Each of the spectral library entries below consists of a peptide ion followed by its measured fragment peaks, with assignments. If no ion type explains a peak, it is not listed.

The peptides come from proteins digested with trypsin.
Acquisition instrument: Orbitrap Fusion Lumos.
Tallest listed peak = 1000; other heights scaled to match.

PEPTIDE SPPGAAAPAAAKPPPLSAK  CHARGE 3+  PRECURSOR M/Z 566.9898
1611.917	164 y18
1514.865	748 y17
1496.855	24 y17-H2O
1360.790	41 y15
1289.752	51 y14
1218.718	129 y13
1147.680	785 y12
1129.664	18 y12-H2O
1050.619	41 y11
979.595	48 y10
908.554	57 y9
837.517	87 y8
709.422	1000 y7
691.412	67 y7-H2O
612.369	126 y6
563.316	12 int. PPPLSA
552.277	22 b7
515.319	52 y5
465.246	65 int. PPGAAA
405.250	15 int. PPPL
394.209	32 int. PPGAA
368.192	272 int. PGAAA
323.171	28 int. PPGA
311.170	64 int. AAAP
305.181	25 y3
297.155	189 int. PGAA
282.146	25 b3
271.139	26 int. GAAA
264.135	18 b3-H2O
252.134	11 int. PPG
240.134	31 int. AAP
226.118	128 int. PGA
218.149	28 y2
200.138	35 y2-H2O
200.103	29 int. GAA
195.112	15 int. PP
185.092	214 b2
169.097	15 int. AP
157.097	569 a2
155.081	47 int. PG
147.112	24 y1
129.102	200 y1-H2O
Est. probability: 99%